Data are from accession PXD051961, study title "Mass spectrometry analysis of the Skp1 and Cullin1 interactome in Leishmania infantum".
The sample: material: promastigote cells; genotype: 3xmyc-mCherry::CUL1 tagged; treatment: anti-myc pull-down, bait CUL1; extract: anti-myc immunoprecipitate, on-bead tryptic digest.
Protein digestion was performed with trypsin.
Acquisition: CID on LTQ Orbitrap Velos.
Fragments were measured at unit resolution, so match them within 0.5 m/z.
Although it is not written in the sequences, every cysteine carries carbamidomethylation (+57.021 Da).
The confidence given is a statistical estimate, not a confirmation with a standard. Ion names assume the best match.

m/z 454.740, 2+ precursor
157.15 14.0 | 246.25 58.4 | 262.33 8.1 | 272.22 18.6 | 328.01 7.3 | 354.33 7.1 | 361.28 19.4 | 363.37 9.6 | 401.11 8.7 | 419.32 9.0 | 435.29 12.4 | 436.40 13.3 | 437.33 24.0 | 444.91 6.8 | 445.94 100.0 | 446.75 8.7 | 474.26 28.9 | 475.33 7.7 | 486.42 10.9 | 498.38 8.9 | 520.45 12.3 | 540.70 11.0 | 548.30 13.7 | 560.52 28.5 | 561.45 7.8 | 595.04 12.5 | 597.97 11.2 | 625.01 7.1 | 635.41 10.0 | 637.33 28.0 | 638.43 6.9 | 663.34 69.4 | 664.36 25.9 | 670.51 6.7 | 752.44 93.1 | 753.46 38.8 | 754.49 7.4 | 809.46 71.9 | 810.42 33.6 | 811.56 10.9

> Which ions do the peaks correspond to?
246.25 -> y2 +VK, 361.28 -> y3 +D, 474.26 -> y4 +I, 637.33 -> y5 +Y, 752.44 -> y6 +D, 809.46 -> y7 +G, 157.15 -> b2 +VG, 272.22 -> b3 +D, 435.29 -> b4 +Y, 548.30 -> b5 +I, 663.34 -> b6 +D, 445.94 -> prec-H2O++, 475.33 -> y4 isotope, 638.43 -> y5 isotope, 664.36 -> b6 isotope, 753.46 -> y6 isotope, 810.42 -> y7 isotope

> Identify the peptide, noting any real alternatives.
VGDYIDVK
Confidence: 99%